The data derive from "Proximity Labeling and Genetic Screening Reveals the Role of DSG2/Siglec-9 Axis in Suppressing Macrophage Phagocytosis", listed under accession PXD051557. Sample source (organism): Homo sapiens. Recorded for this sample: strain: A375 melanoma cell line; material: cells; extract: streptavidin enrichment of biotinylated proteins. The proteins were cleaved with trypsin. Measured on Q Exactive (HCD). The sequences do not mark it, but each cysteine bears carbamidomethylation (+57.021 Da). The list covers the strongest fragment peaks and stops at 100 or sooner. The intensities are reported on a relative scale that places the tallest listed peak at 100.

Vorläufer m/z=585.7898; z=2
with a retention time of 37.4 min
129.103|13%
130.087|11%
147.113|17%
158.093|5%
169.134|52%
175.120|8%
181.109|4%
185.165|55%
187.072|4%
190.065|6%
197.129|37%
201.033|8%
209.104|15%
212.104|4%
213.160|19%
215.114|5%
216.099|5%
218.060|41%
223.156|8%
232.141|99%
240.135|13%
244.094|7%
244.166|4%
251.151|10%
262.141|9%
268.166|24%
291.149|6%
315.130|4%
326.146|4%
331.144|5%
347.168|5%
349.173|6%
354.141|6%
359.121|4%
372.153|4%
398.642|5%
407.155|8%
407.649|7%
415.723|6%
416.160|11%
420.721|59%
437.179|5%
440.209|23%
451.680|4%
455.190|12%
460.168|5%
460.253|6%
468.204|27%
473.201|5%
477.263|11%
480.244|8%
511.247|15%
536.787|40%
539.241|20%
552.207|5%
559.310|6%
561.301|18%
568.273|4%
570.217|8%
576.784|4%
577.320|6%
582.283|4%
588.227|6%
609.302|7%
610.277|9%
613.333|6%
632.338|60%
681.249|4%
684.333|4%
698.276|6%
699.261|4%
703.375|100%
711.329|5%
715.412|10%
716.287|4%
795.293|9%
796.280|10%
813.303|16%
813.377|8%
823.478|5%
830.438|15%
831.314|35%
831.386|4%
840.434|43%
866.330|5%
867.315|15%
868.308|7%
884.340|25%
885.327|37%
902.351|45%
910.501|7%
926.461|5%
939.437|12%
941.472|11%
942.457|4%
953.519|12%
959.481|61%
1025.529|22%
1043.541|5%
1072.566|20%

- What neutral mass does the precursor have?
  (m/z − 1.00728) × 2 = 1169.565 Da.

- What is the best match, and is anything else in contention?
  {"GCLHAATLN[Deamidated]GR": 0.99}

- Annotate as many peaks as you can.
  703.375: y7, 232.141: y2, 632.338: y6, 420.721: y8^2+, 840.434: y8, 218.060: b2, 468.204: b4, 440.209: a4, 539.241: b5, 561.301: y5, 511.247: a5, 939.437: b9, 953.519: y9, 477.263: y9^2+, 610.277: b6, 175.120: y1, 190.065: a2, 460.253: y4, 158.093: y1-NH3, 347.168: y3, 331.144: b3, 215.114: y2-NH3, 711.329: b7, 582.283: a6, 576.784: prec-H2O^2+

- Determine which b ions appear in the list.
  b2, b3, b4, b5, b6, b7 and b9.